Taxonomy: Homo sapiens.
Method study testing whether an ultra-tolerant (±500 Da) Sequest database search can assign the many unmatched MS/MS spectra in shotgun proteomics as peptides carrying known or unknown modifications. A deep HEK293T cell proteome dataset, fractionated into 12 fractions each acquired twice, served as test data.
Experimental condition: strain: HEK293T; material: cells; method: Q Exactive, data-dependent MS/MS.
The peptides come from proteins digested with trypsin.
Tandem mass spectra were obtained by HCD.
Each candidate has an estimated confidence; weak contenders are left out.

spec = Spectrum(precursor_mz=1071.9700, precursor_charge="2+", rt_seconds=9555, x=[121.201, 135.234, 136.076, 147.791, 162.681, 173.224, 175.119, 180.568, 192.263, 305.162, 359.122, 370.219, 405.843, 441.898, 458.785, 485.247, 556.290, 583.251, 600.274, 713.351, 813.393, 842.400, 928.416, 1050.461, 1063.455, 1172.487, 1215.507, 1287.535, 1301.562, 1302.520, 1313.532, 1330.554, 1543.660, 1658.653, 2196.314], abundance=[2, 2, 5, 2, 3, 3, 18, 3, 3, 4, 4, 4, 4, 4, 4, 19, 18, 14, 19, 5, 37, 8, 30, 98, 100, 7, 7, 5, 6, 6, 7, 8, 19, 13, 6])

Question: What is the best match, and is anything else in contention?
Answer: [+43.0058]-GIRDDIEEEDDQEAYFR
Estimated confidence: confident

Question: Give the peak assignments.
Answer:
m/z 136.076: Y immonium
m/z 175.119: y1
m/z 305.162: y2-NH3
m/z 359.122: int(DDQ)
m/z 370.219: b3
m/z 485.247: b4
m/z 556.290: y4
m/z 583.251: b5-NH3
m/z 600.274: b5
m/z 713.351: b6
m/z 813.393: y6
m/z 842.400: b7
m/z 928.416: y7
m/z 1063.455: parent-NH3²⁺
m/z 1172.487: y9
m/z 1215.507: b10
m/z 1313.532: b11-NH3
m/z 1330.554: b11
m/z 1543.660: y12